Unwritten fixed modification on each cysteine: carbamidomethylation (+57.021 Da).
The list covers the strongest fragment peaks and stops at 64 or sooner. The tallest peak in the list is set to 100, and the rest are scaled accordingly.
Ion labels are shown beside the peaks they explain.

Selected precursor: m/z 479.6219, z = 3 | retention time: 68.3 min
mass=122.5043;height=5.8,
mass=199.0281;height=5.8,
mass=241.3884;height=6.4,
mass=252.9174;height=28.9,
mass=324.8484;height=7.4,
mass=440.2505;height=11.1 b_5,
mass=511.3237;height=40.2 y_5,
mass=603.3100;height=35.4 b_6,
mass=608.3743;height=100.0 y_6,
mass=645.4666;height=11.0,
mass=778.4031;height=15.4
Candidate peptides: {"TPAAVYILPPGPLK": "probable"}
Formula: C70H113N15O17
Intensity explained: 70%
Bond coverage: 4 of 13
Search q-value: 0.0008
Neutral mass: 1435.844 Da
Order not fixed by the main ion series: T1-V5, P10-K14

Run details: In terms of species, the sample is from Paramecium tetraurelia. Proteins were subjected to digestion with trypsin. Data acquired on timsTOF Pro 2.